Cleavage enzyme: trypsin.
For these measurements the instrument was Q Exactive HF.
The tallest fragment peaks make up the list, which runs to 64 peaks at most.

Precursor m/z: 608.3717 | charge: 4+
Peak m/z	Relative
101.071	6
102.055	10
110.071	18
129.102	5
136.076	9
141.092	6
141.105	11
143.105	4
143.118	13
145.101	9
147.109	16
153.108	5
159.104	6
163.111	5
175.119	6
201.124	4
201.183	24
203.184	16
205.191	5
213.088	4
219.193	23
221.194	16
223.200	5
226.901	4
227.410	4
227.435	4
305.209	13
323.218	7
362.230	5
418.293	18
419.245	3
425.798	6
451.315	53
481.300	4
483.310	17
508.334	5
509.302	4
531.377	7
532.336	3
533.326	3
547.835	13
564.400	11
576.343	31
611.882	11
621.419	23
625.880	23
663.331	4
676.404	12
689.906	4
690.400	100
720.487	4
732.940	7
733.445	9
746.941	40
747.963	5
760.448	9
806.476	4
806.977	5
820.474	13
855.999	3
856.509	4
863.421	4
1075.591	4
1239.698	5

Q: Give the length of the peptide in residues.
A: 14 residues long.

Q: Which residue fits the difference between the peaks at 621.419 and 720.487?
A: The observed gap, 99.068, agrees with the residue mass of valine (V), 99.068.

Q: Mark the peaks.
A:
* 102.055 = immonium E
* 305.209 = cleaved tag
* 418.293 = b1
* 425.798 = b2++
* 451.315 = y1
* 483.310 = b3++
* 547.835 = b4++
* 564.400 = y2
* 576.343 = b5++
* 621.419 = y3
* 625.880 = b6++
* 690.400 = b7++
* 720.487 = y4
* 746.941 = b8++
* 820.474 = b9++
* 855.999 = b10++

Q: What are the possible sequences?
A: [iTRAQ8plex]-LK[iTRAQ8plex]DEGVELFAVGIK[iTRAQ8plex] - high

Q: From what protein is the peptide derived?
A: Collagen type XII alpha 1 chain (COL12A1, A0A452F8J7), residues 1320 to 1333 (not unique: other genes encoding it, 2).